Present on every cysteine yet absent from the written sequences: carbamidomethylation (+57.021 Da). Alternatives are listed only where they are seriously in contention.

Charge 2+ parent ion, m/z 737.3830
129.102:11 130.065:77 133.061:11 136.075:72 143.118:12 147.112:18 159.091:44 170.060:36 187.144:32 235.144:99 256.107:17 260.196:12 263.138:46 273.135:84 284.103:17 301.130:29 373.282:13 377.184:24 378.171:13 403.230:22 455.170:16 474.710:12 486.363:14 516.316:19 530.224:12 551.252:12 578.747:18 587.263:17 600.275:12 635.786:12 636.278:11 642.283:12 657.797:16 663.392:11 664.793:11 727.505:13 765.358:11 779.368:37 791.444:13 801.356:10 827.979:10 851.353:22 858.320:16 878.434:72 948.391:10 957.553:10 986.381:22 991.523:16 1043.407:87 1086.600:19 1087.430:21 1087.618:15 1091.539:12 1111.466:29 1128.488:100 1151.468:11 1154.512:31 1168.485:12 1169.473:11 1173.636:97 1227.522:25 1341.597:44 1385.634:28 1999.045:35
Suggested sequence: NWSEDDLQLLIK
Probability correct: 99%
Also possible: n/a
PTMs: none | Monoisotopic mass: 1472.7511 Da | Mass error: +0.2 ppm | Explained intensity: 22% | Protein match: DnaJ homolog subfamily C member 2 (Dnajc2, P54103) | Precursor neutral mass: 1472.751 Da | Residues the ladder does not order: N1-W2, L7-Q8
Annotated peaks:
m/z 147.112: y(1)
m/z 260.196: y(2)
m/z 373.282: y(3)
m/z 486.363: y(4)
m/z 727.505: y(6)
m/z 957.553: y(8)
m/z 1086.600: y(9)
m/z 1173.636: y(10)
m/z 301.130: b(2)
m/z 129.102: y(1)-H2O
m/z 284.103: b(2)-NH3
m/z 273.135: a(2)
m/z 159.091: imm. W

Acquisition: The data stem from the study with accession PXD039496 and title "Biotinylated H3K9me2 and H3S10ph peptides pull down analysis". The sample under study is from Mus musculus. The sample: strain: EGFP-SSC cell line; material: spermatogonial stem cell lysate; time: 48 h differentiation co-culture; extract: biotin-streptavidin peptide pull-down, on-bead digest. The digestion used trypsin. MS instrument: Orbitrap Fusion Lumos. Charge deconvolution was applied to those fragments whose charge was readable.